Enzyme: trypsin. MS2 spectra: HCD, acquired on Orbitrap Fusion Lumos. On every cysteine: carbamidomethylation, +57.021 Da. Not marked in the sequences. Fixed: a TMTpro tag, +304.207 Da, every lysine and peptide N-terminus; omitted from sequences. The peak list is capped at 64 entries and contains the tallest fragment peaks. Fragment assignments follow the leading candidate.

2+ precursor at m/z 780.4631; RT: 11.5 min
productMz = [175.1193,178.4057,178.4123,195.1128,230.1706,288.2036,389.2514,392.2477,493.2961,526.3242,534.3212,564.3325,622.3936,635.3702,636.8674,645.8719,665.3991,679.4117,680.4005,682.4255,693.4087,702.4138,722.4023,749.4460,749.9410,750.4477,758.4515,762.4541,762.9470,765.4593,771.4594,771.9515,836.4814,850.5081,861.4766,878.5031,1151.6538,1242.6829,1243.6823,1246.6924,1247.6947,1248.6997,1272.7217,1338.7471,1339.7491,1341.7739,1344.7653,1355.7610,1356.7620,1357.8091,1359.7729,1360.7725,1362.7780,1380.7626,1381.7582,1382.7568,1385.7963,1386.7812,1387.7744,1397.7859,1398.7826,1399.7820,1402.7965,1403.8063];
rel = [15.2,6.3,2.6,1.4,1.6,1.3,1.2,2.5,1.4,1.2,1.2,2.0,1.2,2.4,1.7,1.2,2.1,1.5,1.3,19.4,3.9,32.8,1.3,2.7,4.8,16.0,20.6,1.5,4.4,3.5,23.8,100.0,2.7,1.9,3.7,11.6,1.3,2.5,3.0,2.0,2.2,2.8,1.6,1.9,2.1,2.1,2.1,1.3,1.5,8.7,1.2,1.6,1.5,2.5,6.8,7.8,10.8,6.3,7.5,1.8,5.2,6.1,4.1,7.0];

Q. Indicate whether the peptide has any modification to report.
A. No modifications to list.

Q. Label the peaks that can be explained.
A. [(175.12, "y1"), (195.11, "int PP"), (288.20, "y2"), (389.25, "y3"), (392.25, "b1"), (493.30, "b2"), (534.32, "y10^2"), (564.33, "b3"), (635.37, "b4"), (636.87, "b10^2"), (665.40, "y6-NH3"), (682.43, "y6"), (693.41, "b11^2"), (722.40, "b5"), (771.46, "prec-H2O^2"), (771.95, "prec-NH3^2"), (850.51, "a6"), (861.48, "b6-NH3"), (878.50, "b6"), (1151.65, "y11-NH3"), (1272.72, "b10")]

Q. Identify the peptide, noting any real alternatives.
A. STAASRPPVTLR (confidence 99%)

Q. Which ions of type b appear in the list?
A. b1, b2, b3, b4, b5, b6, b10 and b11.

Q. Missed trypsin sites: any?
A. The peptide contains none.

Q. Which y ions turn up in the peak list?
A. y1, y2, y3, y6 and y10.

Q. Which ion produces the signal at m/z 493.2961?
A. The peak at m/z 493.2961 is assigned to b2, which represents the first 2 residues (ST), charge 1+.